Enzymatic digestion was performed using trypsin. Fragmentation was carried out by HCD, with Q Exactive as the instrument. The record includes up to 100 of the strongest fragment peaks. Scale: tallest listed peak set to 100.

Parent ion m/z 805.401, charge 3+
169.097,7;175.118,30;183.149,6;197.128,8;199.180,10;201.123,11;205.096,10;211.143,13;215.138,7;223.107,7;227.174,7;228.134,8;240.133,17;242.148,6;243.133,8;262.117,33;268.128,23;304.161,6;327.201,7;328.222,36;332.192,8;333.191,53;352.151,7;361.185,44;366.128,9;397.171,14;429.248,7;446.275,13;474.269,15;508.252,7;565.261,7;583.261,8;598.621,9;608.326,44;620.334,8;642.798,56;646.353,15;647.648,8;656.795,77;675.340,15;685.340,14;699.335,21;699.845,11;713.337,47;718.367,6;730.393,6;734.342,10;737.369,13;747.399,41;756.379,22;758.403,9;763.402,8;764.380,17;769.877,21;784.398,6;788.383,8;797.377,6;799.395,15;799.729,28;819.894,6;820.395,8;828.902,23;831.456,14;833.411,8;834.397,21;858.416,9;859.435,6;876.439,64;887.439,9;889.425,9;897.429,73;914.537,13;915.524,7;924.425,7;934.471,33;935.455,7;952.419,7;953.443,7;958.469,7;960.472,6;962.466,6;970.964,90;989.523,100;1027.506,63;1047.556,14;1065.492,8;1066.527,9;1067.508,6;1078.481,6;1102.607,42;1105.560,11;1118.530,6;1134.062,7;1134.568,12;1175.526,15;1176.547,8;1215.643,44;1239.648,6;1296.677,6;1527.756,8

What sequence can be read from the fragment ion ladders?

Neutral mass 2413.181 Da (precursor m/z 805.401, 3+).

Series: y; read from: C-terminus; start: water plus a proton (19.018):
y1 175.118: +156.100 = R
y2 304.161: +129.043 = E
y(n) 646.353: +342.192 = possibly R + W
y(n) 747.399: +101.046 = T
y(n) 876.439: +129.040 = E
y(n) 989.523: +113.084 = L/I
y(n) 1102.607: +113.084 = L/I
y(n) 1296.677: +194.070 = possibly G + H
y(n) 1527.756: +231.079 = possibly A + C(+57.02)
From the end of the y ladder to the whole peptide (MH+): 886.43 = an unassigned stretch

b ions read from the N-terminal end; the starting point is a proton (1.007):
b2 205.096: +204.089 = possibly F + G
b3 262.117: +57.021 = G
b4 361.185: +99.068 = V
b5 474.269: +113.084 = L/I
b7 758.403: +284.134 = possibly F + H
b8 887.439: +129.036 = E
b9 958.469: +71.030 = A
b11 1175.526: +217.057 = possibly C(+57.02) + G

Between the cleavages of b 958.469 and y 1296.677, by the precursor mass: 160.05 = C(+57.02)
Between the cleavages of b 1175.526 and y 1296.677, by the precursor mass: 57.01 = G
Between the cleavages of b 1175.526 and y 1102.607, by the precursor mass: 137.06 = H

That gives <204.089>GVL<284.134>EAC[+57.0215]GHLLET<342.192>ER; these steps do not settle the rest. Leu and Ile weigh the same, so both are written L.

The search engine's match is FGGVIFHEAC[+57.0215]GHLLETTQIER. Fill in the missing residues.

Gap 204.089 -> FG (204.090)
Gap 284.134 -> FH (284.127)
Gap 342.192 -> TQI (342.190)
Calculated mass 2413.185 Da; observed 2413.181 Da.

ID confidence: almost certain, 99%
Ions assigned: 175.118 (y1), 199.180 (internal LL-CO), 205.096 (b2), 215.138 (internal LE-CO), 227.174 (internal LL), 242.148 (internal QI), 243.133 (internal LE), 262.117 (b3), 304.161 (y2), 327.201 (internal GGVI), 333.191 (a4), 361.185 (b4), 446.275 (a5), 474.269 (b5), 620.334 (y10(2+)), 646.353 (y5), 656.795 (b12(2+)), 713.337 (b13(2+)), 718.367 (y18(3+)), 737.369 (y19(3+)), 747.399 (y6), 756.379 (y20(3+)), 758.403 (b7), 764.380 (y13(2+)), 769.877 (b14(2+)), 799.395 (precursor-H2O(3+)), 799.729 (precursor-NH3(3+)), 819.894 (y14-H2O(2+)), 820.395 (y14-NH3(2+)), 828.902 (y14(2+)), 834.397 (b15(2+)), 876.439 (y7), 887.439 (b8), 897.429 (y15(2+)), 935.455 (b17(2+)), 958.469 (b9), 970.964 (y16(2+)), 989.523 (y8), 1027.506 (y17(2+)), 1102.607 (y9), 1105.560 (y19(2+)), 1134.062 (y20(2+)), 1134.568 (y20(2+) M+1), 1175.526 (b11), 1296.677 (y11), 1527.756 (y13)